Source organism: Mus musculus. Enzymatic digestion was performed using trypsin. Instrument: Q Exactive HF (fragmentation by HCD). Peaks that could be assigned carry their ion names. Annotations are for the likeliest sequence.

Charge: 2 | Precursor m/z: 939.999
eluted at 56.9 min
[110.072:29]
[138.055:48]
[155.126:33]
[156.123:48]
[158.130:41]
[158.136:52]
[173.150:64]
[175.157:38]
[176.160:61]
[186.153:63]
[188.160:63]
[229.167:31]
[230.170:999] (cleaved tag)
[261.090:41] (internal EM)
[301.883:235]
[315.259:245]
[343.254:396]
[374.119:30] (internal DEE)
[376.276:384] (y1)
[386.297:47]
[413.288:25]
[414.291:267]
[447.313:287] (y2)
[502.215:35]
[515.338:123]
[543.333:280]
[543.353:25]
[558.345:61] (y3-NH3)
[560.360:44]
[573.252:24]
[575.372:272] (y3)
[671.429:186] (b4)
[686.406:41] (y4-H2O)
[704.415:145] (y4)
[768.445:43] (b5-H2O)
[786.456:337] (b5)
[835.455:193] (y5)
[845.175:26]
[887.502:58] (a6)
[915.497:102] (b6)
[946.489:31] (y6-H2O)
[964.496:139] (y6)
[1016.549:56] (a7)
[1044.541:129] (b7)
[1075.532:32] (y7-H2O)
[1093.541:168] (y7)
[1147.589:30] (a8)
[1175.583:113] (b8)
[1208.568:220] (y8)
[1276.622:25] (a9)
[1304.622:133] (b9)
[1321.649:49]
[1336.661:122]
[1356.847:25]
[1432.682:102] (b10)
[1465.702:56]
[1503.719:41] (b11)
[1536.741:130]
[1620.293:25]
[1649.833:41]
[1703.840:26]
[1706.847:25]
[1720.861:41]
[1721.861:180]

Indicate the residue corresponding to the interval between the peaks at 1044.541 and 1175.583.
The two peaks differ by 131.042; this matches methionine (M), residue mass 131.040.

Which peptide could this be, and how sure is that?
#1 LAEK[TMT6plex]DEEMEQAK[TMT6plex] [secure]

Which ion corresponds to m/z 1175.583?
Ion b8 is the peak at m/z 1175.583: the first 8 residues (LAEKDEEM), charge 1+.